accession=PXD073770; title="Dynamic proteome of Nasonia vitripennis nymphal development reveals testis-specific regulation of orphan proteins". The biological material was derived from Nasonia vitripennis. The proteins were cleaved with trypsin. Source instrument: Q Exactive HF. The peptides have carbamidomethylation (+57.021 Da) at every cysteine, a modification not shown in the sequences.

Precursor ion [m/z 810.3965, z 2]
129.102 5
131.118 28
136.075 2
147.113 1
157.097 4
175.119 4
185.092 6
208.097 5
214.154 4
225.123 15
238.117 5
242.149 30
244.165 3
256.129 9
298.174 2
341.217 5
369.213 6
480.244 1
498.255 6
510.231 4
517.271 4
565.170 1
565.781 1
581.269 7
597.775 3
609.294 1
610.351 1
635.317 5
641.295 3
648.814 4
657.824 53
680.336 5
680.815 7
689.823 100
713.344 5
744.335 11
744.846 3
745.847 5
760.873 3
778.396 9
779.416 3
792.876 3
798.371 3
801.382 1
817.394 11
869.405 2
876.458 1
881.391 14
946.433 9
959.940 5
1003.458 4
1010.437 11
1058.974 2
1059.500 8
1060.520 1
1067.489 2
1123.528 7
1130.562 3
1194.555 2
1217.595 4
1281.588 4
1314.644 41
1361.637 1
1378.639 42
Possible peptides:
1. LQPSALEHYATSM[+15.9949]R - 99%
Molecular formula: C69H110N20O23S
Calculated mass: 1618.7773 Da
Precursor error: +0.7 ppm
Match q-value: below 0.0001
Residues whose order the peaks leave open: L1-Q2, T11-M13
Marked peaks: 136.075 -> imm Y, 157.097 -> int(PS-28), 175.119 -> y1, 185.092 -> int(PS), 214.154 -> a2, 225.123 -> b2-17, 238.117 -> int(PSA-18), 242.149 -> b2, 256.129 -> int(PSA), 369.213 -> int(PSAL), 480.244 -> b5-17, 498.255 -> int(PSALE), 510.231 -> y4, 517.271 -> y5-64, 565.781 -> y10-64^2, 581.269 -> y5, 597.775 -> y10^2, 609.294 -> y11-64^2, 610.351 -> b6, 635.317 -> int(PSALEH), 641.295 -> y11^2, 657.824 -> y12-64^2, 680.336 -> y6-64, 680.815 -> y12-18^2, 689.823 -> y12^2, 744.335 -> y6, 744.846 -> y13-18^2, 778.396 -> precursor-64^2, 801.382 -> precursor-18^2, 817.394 -> y7-64, 876.458 -> b8, 881.391 -> y7, 946.433 -> y8-64, 1010.437 -> y8, 1123.528 -> y9, 1130.562 -> y10-64, 1194.555 -> y10, 1217.595 -> y11-64, 1281.588 -> y11, 1314.644 -> y12-64, 1378.639 -> y12